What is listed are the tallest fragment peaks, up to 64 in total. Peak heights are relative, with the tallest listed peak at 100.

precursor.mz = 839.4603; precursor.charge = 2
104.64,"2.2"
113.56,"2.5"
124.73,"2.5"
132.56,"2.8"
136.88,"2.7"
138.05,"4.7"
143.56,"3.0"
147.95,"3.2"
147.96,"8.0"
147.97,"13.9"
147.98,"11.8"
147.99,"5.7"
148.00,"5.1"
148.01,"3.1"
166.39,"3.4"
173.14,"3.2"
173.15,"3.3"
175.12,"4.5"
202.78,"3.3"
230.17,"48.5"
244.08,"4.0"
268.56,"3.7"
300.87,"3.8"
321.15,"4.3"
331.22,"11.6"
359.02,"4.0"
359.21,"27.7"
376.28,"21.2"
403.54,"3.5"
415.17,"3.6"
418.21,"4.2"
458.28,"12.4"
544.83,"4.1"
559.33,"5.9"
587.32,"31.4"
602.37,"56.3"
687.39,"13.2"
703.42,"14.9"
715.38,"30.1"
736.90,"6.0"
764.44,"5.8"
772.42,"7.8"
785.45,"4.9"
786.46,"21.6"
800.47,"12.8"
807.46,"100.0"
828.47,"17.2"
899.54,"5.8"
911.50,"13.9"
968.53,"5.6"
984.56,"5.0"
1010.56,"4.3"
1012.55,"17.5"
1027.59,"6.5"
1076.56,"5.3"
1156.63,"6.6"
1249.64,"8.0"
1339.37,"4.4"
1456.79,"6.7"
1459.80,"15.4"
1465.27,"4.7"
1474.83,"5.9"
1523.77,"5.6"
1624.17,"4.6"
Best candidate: (tmt)-EVEQLM(ox)TPEK(tmt), 99%
PTMs: a TMT 6/10/11-plex tag on the N-terminus, oxidation on M6 and a TMT 6/10/11-plex tag on K10 | Elemental formula: C67[13C]8H126N14[15N]2O24S | Calculated mass: 1676.9061 Da | Protein match: Fatty-acid amide hydrolase 1 (FAAH, A0A8C0RNU5) | Taxon: Canis lupus | Order not shown by the fragments: P8-E9
Labelled peaks: 230.17 = tag ion, 331.22 = a1, 359.21 = b1, 376.28 = y1, 458.28 = b2, 559.33 = a3, 587.32 = b3, 602.37 = y3, 687.39 = a4, 703.42 = y4, 715.38 = b4, 786.46 = y5-CH4SO, 800.47 = a5, 807.46 = parent-CH4SO++, 828.47 = b5, 899.54 = y6-CH4SO, 911.50 = b6-CH4SO, 1012.55 = b7-CH4SO, 1076.56 = b7

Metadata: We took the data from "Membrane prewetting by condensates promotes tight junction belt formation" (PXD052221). Derived from Canis lupus familiaris. Sample details: strain: MDCK-II. The digest was prepared with trypsin. The measurements were made on Orbitrap Fusion Lumos.